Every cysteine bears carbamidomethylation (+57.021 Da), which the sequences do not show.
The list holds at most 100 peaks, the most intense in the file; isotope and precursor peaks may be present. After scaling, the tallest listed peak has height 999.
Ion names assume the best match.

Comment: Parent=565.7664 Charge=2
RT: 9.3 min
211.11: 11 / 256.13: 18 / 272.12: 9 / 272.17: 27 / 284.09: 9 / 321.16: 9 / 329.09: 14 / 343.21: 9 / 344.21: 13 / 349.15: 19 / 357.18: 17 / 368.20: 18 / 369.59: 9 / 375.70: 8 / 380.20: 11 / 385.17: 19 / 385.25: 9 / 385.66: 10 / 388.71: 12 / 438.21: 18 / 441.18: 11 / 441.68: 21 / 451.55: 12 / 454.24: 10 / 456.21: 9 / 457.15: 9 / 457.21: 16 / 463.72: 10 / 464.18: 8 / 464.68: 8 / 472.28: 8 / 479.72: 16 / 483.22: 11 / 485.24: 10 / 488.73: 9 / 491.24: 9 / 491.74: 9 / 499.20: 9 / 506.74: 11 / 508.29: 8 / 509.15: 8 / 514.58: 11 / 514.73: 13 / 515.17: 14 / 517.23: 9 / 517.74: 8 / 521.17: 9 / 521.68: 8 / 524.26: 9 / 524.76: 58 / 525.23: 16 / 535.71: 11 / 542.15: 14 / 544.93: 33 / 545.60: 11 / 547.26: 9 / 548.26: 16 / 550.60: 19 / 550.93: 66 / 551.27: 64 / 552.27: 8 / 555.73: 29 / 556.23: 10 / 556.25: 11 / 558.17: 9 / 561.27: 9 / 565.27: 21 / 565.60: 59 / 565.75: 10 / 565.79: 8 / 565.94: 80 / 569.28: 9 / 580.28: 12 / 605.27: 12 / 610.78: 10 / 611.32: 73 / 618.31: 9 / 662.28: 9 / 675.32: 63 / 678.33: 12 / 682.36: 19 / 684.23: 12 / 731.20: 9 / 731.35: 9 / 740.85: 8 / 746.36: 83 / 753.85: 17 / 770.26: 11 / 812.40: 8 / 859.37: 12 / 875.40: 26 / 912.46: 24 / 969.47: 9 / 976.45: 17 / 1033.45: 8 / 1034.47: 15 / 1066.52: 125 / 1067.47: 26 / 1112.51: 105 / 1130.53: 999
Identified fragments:
- y2, 272.17
- y3, 343.21
- y5, 618.31
- y6, 675.32
- y7, 746.36
- y8, 875.40
- y8^2+, 438.21
- y9, 976.45
- y9^2+, 488.73
- y10^2+, 517.23
- b3, 256.13
- b4, 385.17
- b5, 456.21
- b9, 859.37
- y4-NH3, 454.24
- y6-CH4SO, 611.32
- y7-CH4SO, 682.36
- y9-H2O^2+, 479.72
- y10-CH4SO, 969.47
- a4, 357.18
- precursor, 1130.53
Putative peptide: PGTEAGM(+15.99)QAPR [leaning, 70%]; something unlisted [doubtful, 30%]

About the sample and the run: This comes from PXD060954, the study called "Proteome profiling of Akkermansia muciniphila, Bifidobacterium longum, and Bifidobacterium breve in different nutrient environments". The sample comes from Akkermansia muciniphila ATCC BAA-835. Conditions of this sample: strain: ATCC BAA-835; treatment: monoculture; medium: BHI base medium; material: cell pellet; time: 24 h. The sample was digested using trypsin. Run on timsTOF Pro.